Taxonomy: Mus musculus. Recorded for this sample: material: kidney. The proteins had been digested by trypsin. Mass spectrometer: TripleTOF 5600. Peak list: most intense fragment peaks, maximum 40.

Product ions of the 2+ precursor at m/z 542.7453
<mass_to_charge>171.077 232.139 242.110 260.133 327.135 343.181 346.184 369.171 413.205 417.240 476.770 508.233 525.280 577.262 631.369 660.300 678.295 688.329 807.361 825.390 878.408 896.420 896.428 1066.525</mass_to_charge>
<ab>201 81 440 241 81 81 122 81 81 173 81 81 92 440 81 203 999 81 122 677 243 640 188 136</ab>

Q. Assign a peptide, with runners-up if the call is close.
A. STAFTC[Carbamidomethyl]ANGR 99%

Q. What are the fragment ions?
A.
232.14 y2
346.18 y3
577.26 y5
678.30 y6
896.42 y8
508.23 b5
660.30 y6-H2O
807.36 y7-H2O
878.41 y8-H2O
171.08 b2-H2O
242.11 b3-H2O

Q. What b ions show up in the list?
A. b5.

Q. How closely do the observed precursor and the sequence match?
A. Referenced to the computed m/z of 542.7456, the error is -0.6 ppm.

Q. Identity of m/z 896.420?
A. m/z 896.420 is identified as y8, representing the last 8 residues (AFTCANGR), charge 1+.